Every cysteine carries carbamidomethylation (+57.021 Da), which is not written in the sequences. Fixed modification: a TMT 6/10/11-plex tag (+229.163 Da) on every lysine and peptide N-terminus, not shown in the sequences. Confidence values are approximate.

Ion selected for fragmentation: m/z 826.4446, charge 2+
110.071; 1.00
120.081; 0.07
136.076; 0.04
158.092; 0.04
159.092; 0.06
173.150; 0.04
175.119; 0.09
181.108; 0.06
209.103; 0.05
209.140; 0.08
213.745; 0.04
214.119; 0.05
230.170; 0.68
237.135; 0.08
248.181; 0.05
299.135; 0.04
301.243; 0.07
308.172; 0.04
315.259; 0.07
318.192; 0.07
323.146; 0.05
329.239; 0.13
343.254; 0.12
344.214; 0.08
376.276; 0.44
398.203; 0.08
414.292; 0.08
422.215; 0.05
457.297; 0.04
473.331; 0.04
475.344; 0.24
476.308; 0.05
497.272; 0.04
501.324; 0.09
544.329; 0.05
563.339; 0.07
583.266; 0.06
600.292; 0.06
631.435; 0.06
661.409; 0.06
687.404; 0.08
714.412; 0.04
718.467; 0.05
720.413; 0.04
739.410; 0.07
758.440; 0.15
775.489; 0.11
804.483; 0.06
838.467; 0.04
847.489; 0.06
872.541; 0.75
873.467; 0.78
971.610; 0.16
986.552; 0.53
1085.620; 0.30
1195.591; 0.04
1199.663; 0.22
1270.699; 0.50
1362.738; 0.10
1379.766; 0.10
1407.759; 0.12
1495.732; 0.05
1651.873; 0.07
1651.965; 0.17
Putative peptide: NLSFFLTPPCAR
Match confidence: fairly confident, 90%
Chemical formula: C73[13C]4H119N18[15N]O19S; Precursor error: -0.5 ppm; Share of listed intensity explained: 14%; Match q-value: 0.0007; From protein: Signal transducer and activator of transcription 1-alpha/beta (STAT1, P42224); Position in protein: 483-494; Neutral mass: 1650.875 Da; Order not shown by the fragments: L6-T7, P8-A11
Matched peaks: imm F at 120.081; y1-NH3 at 158.092; y1 at 175.119; cleaved tag at 230.170; b1 at 344.214; b2 at 457.297; b3 at 544.329; y5-NH3 at 583.266; y5 at 600.292; b5 at 838.467; y10 at 1195.591; parent at 1651.873

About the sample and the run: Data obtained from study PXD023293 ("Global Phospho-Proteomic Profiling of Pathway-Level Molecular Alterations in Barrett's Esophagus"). The biological source of the sample is Homo sapiens. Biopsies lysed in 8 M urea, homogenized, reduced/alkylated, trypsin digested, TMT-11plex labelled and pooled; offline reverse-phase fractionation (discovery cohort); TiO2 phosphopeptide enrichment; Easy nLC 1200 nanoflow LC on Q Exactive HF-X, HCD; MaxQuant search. Experimental condition: material: esophageal biopsy; multiplexed: Barrett's esophagus, paired adjacent normal and non-Barrett's control biopsies. Enzymatic digestion was performed using trypsin. MS instrument: Q Exactive HF-X. Where isotope peaks gave a fragment's charge, it was converted to its singly charged m/z.